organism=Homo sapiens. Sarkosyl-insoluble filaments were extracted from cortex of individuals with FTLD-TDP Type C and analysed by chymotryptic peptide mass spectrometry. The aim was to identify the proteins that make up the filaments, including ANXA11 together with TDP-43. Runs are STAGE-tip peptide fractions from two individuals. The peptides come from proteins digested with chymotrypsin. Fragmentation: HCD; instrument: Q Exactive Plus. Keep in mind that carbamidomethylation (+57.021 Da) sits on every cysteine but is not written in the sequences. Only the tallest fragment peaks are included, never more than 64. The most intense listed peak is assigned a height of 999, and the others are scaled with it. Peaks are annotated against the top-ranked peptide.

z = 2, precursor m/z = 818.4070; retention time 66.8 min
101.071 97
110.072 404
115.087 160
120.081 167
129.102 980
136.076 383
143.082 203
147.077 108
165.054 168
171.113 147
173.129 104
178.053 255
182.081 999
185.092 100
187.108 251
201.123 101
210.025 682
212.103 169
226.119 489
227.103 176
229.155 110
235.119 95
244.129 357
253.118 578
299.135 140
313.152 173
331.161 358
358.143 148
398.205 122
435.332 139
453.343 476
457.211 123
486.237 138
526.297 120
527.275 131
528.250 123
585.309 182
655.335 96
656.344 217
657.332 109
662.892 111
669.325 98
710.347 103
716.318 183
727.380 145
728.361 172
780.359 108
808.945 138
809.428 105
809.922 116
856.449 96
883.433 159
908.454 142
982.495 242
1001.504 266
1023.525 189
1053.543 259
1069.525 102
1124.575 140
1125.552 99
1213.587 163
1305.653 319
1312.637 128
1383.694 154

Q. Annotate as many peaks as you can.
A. 136.08 [imm(Y)] | 182.08 [y1] | 226.12 [b3-H2O] | 244.13 [b3] | 253.12 [y2] | 299.14 [SPN internal] | 313.15 [b4-H2O] | 331.16 [b4] | 358.14 [PEM internal] | 398.21 [VSPN internal] | 457.21 [PEMV internal] | 486.24 [KPEM internal] | 526.30 [PNSVK internal] | 528.25 [PEMVA internal] | 710.35 [b8-H2O] | 728.36 [b8] | 780.36 [y7] | 856.45 [b9] | 908.45 [y8] | 1213.59 [b12] | 1305.65 [y12] | 1383.69 [b14]

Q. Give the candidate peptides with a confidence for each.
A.
- GSVSPNSVKPEMVAAY, probability 0.99